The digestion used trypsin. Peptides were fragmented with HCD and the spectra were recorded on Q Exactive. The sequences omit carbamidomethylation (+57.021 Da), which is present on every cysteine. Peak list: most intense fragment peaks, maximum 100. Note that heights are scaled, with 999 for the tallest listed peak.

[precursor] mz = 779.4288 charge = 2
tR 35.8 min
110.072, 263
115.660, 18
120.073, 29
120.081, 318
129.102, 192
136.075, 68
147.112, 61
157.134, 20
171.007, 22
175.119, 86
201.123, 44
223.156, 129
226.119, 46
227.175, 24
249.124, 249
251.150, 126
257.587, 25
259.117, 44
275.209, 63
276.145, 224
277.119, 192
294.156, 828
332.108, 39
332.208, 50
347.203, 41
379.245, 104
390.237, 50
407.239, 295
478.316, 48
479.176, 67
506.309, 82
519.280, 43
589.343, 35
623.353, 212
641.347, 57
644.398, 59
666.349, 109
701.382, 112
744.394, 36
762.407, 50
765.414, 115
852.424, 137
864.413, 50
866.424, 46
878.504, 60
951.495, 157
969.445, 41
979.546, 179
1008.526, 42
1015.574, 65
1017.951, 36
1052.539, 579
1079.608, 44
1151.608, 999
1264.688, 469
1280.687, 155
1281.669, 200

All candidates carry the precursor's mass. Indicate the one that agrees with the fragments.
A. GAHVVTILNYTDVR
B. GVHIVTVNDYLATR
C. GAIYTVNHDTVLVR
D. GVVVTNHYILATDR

Selected: B, GVHIVTVNDYLATR.

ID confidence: confident, 99%
Assignments: 110.07 -> Imm-H, 129.10 -> a2, 136.08 -> Imm-Y, 175.12 -> y1, 201.12 -> internal VT, 223.16 -> internal HI-CO, 251.15 -> internal HI, 276.15 -> b3-H2O, 294.16 -> b3, 347.20 -> y3, 379.25 -> a4, 407.24 -> b4, 478.32 -> a5, 506.31 -> b5, 589.34 -> b6-H2O, 623.35 -> y5, 701.38 -> y12^2+, 852.42 -> y7, 951.50 -> y8, 1052.54 -> y9, 1151.61 -> y10, 1264.69 -> y11
Probably co-isolated: FESDVTIVFEDKK, charge 2, m/z 778.90; its peaks: 147.11 -> y1, 275.21 -> y2, 277.12 -> b2, 390.24 -> y3, 479.18 -> b4, 519.28 -> y4, 666.35 -> y5, 765.41 -> y6, 878.50 -> y7, 979.55 -> y8